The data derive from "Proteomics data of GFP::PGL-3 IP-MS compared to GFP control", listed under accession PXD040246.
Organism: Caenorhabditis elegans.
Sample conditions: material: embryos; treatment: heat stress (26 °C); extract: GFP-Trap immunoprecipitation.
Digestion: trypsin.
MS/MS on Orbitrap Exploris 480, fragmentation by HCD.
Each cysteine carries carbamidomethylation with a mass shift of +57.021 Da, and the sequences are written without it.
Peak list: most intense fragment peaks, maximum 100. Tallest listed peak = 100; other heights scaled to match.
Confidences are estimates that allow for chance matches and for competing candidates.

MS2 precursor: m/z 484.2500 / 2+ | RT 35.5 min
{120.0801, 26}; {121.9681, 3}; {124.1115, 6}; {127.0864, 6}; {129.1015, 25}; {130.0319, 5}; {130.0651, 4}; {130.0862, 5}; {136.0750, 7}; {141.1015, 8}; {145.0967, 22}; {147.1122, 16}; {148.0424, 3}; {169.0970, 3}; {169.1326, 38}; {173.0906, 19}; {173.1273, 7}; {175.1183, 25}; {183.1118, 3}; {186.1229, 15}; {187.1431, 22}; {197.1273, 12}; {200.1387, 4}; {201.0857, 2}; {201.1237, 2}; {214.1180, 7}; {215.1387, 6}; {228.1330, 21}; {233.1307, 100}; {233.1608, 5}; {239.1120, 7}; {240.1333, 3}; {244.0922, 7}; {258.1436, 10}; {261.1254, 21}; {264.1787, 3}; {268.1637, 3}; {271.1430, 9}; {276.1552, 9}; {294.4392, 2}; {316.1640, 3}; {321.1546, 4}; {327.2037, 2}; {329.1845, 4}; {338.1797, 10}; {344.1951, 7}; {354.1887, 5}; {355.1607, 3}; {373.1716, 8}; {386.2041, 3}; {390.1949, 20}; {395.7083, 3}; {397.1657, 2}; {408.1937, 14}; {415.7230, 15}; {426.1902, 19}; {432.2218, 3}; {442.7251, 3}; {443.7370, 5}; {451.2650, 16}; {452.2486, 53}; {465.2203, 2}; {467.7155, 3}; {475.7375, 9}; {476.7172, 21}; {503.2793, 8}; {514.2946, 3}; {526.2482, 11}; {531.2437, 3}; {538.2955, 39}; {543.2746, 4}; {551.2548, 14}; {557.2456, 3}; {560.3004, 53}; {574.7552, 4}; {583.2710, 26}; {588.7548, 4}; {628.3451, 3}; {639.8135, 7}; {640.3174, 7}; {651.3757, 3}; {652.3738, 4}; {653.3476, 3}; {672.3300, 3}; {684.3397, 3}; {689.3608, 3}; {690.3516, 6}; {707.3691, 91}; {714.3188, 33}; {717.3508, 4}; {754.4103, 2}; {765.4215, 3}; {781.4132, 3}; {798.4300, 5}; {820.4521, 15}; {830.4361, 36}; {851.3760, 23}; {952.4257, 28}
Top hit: M(+15.99)LFGLNEK 99%
Molecular formula: C43H70N10O13S; Precursor mass error: +1.0 ppm; Share of listed intensity explained: 44%; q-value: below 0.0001; Protein: Transcription termination factor 2 (CELE_F54E12.2, G5EEW5); Position in protein: 1084-1091; Taxon: Caenorhabditis elegans; Precursor neutral mass: 966.485 Da
Peak labels: 147.1122 [y_1+] | 276.1552 [y_2+] | 390.1949 [y_3+] | 503.2793 [y_4+] | 560.3004 [y_5+] | 707.3691 [y_6+] | 354.1887 [y_6++] | 820.4521 [y_7+] | 261.1254 [b_2+] | 408.1937 [b_3+] | 129.1015 [y_1-H2O+] | 130.0862 [y_1-NH3+] | 258.1436 [y_2-H2O+] | 373.1716 [y_3-NH3+] | 543.2746 [y_5-NH3+] | 689.3608 [y_6-H2O+] | 197.1273 [b_2-CH4SO+] | 344.1951 [b_3-CH4SO+] | 628.3451 [b_6-CH4SO+] | 233.1307 [a_2+] | 452.2486 [precursor-CH4SO++] | 475.7375 [precursor-NH3++] | 432.2218 [internal-FGLN] | 120.0801 [imm. F]